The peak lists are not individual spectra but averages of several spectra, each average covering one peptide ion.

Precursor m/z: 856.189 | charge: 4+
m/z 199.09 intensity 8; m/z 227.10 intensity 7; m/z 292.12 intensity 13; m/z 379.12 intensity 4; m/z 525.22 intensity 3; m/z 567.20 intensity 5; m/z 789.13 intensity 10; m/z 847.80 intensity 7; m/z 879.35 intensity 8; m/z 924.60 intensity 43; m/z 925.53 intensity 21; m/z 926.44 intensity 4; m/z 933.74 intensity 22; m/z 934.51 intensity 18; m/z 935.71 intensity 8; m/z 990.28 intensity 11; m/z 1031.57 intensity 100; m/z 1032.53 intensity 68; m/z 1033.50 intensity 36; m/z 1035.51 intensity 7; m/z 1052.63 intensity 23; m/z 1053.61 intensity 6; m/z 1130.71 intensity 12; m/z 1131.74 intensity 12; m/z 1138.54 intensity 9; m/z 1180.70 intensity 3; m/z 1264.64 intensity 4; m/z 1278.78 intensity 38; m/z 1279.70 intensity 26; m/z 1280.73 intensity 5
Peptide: YQSTTEAVQSSSHGIMGTILSLVPTNIVASMAK (probable, 90%)
PTMs: none | Molecular formula: C147H245N39O50S2 | Explained intensity: 52%
Fragment matches:
m/z 199.09 intensity 8 ion unknown; m/z 227.10 intensity 7 ion unknown; m/z 292.12 intensity 13 ion b2; m/z 379.12 intensity 4 ion b3; m/z 525.22 intensity 3 ion unknown; m/z 567.20 intensity 5 ion unknown; m/z 789.13 intensity 10 ion b15 2+; m/z 847.80 intensity 7 ion unknown; m/z 879.35 intensity 8 ion unknown; m/z 924.60 intensity 43 ion b18-H2O 2+; m/z 925.53 intensity 21 ion unknown; m/z 926.44 intensity 4 ion unknown; m/z 933.74 intensity 22 ion b18 2+; m/z 934.51 intensity 18 ion unknown; m/z 935.71 intensity 8 ion unknown; m/z 990.28 intensity 11 ion b19 2+; m/z 1031.57 intensity 100 ion y10; m/z 1032.53 intensity 68 ion y10 isotope; m/z 1033.50 intensity 36 ion unknown; m/z 1035.51 intensity 7 ion unknown; m/z 1052.63 intensity 23 ion unknown; m/z 1053.61 intensity 6 ion unknown; m/z 1130.71 intensity 12 ion y11; m/z 1131.74 intensity 12 ion unknown; m/z 1138.54 intensity 9 ion unknown; m/z 1180.70 intensity 3 ion unknown; m/z 1264.64 intensity 4 ion unknown; m/z 1278.78 intensity 38 ion unknown; m/z 1279.70 intensity 26 ion unknown; m/z 1280.73 intensity 5 ion unknown

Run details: Species sampled: Escherichia coli. Fragmentation was done with HCD. Fragment tolerance: 0.5 m/z.